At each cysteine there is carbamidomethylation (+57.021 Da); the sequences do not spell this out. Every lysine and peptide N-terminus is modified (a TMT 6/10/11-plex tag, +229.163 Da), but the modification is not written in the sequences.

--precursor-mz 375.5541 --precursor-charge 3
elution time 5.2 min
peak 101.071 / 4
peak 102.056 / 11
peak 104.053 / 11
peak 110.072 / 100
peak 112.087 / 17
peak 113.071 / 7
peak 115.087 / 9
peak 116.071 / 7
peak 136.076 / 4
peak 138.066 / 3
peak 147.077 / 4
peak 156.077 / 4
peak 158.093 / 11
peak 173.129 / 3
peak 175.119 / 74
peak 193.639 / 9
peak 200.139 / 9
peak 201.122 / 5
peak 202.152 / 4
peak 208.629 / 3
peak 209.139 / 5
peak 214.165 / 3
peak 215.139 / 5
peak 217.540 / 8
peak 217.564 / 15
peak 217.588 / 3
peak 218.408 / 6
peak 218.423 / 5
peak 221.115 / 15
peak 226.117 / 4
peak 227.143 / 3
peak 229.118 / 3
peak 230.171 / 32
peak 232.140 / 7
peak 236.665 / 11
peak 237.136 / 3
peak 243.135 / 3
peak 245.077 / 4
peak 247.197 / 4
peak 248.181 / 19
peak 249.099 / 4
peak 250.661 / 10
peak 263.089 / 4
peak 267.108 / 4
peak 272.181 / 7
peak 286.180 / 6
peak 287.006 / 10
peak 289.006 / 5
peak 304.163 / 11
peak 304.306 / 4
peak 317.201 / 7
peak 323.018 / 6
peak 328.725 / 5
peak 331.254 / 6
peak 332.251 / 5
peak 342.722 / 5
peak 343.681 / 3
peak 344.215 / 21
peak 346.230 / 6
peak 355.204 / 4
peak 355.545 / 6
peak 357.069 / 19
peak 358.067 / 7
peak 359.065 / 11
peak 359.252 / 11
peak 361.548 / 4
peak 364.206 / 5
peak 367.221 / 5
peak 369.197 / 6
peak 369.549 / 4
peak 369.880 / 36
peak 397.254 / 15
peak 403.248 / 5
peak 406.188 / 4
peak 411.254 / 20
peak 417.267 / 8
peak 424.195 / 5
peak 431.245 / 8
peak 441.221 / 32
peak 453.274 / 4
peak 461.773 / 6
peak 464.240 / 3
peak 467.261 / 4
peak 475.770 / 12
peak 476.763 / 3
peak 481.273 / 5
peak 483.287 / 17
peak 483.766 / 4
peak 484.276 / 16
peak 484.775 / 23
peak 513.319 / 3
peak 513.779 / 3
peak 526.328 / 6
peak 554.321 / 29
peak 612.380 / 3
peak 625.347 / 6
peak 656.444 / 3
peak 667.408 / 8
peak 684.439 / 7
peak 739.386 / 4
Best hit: RNALHER
How sure: 0.99
Mods: only the fixed ones; Calculated mass: 1123.6413 Da; Intensity explained: 51%; Measured neutral mass: 1123.640 Da; Residues whose order the peaks leave open: none
Marked peaks:
mz,ion
175.119,y1
304.163,y2
441.221,y3
221.115,y3++
625.347,y5
739.386,y6
193.639,b1++
250.661,b2++
286.180,b3++
684.439,b4
342.722,b4++
411.254,b5++
475.770,b6++
158.093,y1-NH3
424.195,y3-NH3
483.287,b2-NH3
554.321,b3-NH3
667.408,b4-NH3
467.261,b6-NH3++
656.444,a4
369.549,precursor-H2O+++
369.880,precursor-NH3+++
249.099,internal HE-H2O
267.108,internal HE
102.056,Imm-E
110.072,Imm-H
112.087,Imm-R-NH3
230.171,cleaved tag

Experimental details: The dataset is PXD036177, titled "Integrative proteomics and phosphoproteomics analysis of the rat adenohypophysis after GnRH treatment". Source organism: Rattus norvegicus. Experimental condition: material: adenohypophysis; multiplexed conditions: negative control and GnRH (gonadorelin) treated. Protein digestion was performed with trypsin. The instrument was Q Exactive HF, and the fragmentation method was HCD.